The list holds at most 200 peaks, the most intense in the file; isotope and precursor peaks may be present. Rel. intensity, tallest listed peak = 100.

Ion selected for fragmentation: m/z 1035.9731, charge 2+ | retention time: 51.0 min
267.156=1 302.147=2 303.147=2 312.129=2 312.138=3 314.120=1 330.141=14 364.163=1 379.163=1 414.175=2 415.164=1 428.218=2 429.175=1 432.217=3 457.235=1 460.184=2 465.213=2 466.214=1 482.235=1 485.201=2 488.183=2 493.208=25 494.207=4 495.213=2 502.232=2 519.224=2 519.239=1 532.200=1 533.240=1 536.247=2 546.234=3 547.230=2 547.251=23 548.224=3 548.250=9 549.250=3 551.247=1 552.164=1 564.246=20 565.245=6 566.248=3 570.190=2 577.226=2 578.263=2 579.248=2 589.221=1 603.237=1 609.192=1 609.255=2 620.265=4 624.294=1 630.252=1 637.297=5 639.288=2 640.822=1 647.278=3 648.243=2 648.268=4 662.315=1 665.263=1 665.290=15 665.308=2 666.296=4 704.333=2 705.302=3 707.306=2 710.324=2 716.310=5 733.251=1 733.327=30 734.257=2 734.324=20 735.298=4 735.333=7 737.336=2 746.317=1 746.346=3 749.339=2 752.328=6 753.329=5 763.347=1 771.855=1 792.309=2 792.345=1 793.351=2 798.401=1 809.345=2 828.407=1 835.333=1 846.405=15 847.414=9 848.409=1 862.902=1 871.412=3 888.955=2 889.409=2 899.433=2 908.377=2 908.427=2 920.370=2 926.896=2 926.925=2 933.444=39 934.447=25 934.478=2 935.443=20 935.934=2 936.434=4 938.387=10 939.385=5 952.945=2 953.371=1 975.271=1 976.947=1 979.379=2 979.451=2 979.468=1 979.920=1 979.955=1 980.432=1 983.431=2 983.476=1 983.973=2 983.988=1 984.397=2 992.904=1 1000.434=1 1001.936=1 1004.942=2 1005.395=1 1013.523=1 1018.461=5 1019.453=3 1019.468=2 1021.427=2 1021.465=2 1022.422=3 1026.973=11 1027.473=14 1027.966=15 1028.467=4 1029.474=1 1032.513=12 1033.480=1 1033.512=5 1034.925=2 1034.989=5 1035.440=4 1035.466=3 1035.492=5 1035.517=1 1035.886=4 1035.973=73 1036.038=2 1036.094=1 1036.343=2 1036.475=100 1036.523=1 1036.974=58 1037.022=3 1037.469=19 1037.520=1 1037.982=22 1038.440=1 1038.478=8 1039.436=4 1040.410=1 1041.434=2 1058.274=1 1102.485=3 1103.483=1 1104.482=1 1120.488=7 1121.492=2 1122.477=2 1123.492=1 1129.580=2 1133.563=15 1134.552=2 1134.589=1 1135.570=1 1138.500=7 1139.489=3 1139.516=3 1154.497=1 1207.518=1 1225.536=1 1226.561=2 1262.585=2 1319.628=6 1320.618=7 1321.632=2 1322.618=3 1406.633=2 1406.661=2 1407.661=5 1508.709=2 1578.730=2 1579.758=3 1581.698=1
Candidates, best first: {"(cam)-SGQYATSGETVSLWDEQR": "70%"}
Precursor neutral mass: 2069.932 Da
Marked peaks:
1035.973: precursor++
933.444: y7
733.327: y5
493.208: b4
934.447: y7 isotope
547.251: y4
734.324: y5 isotope
935.443: y7 2nd isotope
564.246: b5
1027.966: precursor-H2O++ 2nd isotope
846.405: y6
665.290: b6
1133.563: y9
1027.473: precursor-H2O++ isotope
330.141: b3
1032.513: y8
1026.973: precursor-H2O++
938.387: b9
847.414: y6 isotope
548.250: y4 isotope
1120.488: b11-H2O
1320.618: b13-H2O
1138.500: b11
735.333: y5 2nd isotope
1319.628: y11
565.245: b5 isotope
752.328: b7
939.385: b9 isotope
753.329: b7 isotope
637.297: a6
1033.512: y8 isotope
716.310: y5-NH3
666.296: b6 isotope
494.207: b4 isotope
1028.467: precursor-H2O++ 3rd isotope
648.268: b6-NH3
1039.436: b10
735.298: b7-NH3
549.250: y4 2nd isotope
432.217: y3
566.248: b5 2nd isotope
546.234: b5-H2O
647.278: b6-H2O
1022.422: b10-NH3
871.412: y15++
536.247: a5
1021.427: b10-H2O
1406.661: y12
465.213: a4
792.309: b8-NH3
495.213: b4 2nd isotope
1121.492: b11-H2O isotope
502.232: internal SLWD
312.129: b3-H2O
1578.730: y14
302.147: a3
1321.632: b13-H2O isotope
1262.585: y10
926.925: y16-NH3++
809.345: b8
920.370: b9-H2O
466.214: a4 isotope
1207.518: b12-H2O
862.902: y15-NH3++
828.407: y6-H2O
1225.536: b12

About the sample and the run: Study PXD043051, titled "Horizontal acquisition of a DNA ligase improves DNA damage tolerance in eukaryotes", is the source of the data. Organism of origin: Adineta vaga. Sample conditions: material: whole animal soluble protein extract. enzyme=trypsin. The measurements were made on timsTOF Pro.